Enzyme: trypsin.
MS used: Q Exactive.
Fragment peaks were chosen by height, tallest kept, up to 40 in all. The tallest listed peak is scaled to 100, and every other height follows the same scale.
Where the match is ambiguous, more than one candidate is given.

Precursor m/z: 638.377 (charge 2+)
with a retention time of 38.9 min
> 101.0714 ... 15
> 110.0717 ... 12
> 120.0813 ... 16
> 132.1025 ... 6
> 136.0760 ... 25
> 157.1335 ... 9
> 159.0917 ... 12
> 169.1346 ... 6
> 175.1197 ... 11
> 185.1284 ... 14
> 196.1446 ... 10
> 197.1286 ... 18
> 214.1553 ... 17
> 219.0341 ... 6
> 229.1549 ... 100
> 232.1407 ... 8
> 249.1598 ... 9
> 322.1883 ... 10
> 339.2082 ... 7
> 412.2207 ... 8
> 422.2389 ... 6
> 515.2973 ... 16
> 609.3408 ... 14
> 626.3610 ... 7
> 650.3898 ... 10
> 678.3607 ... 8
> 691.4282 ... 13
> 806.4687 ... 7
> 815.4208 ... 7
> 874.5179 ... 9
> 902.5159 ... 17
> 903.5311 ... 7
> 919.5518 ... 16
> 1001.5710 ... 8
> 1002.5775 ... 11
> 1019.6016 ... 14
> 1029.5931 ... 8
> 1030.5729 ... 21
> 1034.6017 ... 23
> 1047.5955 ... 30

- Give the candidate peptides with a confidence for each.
  QLDIRPPVQPL
Estimated probability: 99%

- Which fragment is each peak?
  a_1 at 101.0714; y_1 at 132.1025; internal PV-CO at 169.1346; internal PV at 197.1286; a_2 at 214.1553; y_2 at 229.1549; internal PPVQ at 422.2389; b_9-H2O++ at 515.2973; b_5-NH3 at 609.3408; b_5 at 626.3610; y_6 at 650.3898; b_8-NH3 at 902.5159; a_9 at 1019.6016; b_9-H2O at 1029.5931; b_9-NH3 at 1030.5729; y_9 at 1034.6017; b_9 at 1047.5955

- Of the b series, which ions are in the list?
  b5 and b9.